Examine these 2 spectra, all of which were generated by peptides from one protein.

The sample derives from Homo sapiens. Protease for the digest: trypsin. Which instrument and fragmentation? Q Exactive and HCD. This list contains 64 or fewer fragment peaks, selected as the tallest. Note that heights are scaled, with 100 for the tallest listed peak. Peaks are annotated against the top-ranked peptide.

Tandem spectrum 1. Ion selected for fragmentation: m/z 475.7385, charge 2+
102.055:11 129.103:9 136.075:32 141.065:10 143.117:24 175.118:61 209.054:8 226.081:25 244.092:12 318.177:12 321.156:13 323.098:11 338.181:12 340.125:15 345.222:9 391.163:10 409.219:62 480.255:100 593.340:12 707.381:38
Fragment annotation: 102.055 -> a1 | 136.075 -> Y immonium | 175.118 -> y1 | 226.081 -> b2-H2O | 244.092 -> b2 | 321.156 -> y2-NH3 | 338.181 -> y2 | 340.125 -> b3-H2O | 409.219 -> y3 | 480.255 -> y4 | 593.340 -> y5 | 707.381 -> y6
Sequences that fit:
- ENNLAAYR | near certain

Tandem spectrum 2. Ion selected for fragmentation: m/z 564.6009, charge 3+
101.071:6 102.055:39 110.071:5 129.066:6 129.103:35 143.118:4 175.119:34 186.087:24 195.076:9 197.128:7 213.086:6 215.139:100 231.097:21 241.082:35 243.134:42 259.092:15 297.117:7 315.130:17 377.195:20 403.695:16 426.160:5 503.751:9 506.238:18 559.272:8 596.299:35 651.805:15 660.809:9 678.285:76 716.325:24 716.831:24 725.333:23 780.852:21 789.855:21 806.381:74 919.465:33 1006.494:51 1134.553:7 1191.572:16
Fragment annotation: 101.071 -> Q immonium | 102.055 -> E immonium | 175.119 -> y1 | 186.087 -> int(GQ) | 215.139 -> a2 | 231.097 -> int(EE-CO) | 241.082 -> int(EE-H2O) | 243.134 -> b2 | 259.092 -> int(EE) | 297.117 -> int(EGQ-H2O) | 315.130 -> int(EGQ) | 377.195 -> y3 | 403.695 -> y6^2 | 503.751 -> y8^2 | 506.238 -> y4 | 559.272 -> y9-NH3^2 | 651.805 -> y11-H2O^2 | 660.809 -> y11^2 | 678.285 -> y5 | 716.325 -> y12-H2O^2 | 716.831 -> y12-H2O^2 isotope | 725.333 -> y12^2 | 780.852 -> y13-H2O^2 | 789.855 -> y13^2 | 806.381 -> y6 | 919.465 -> y7 | 1006.494 -> y8 | 1134.553 -> y9 | 1191.572 -> y10
Sequences that fit:
- LEEEGQSLKD[Carbamidomethyl]EMAR | very likely

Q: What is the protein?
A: Glial fibrillary acidic protein (GFAP, P14136).

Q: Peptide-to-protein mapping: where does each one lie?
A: ENNLAAYR (166-173), LEEEGQSLKDEMAR (331-344).

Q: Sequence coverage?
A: Of the 432 residues in the protein, the peptides cover 22, or 5%.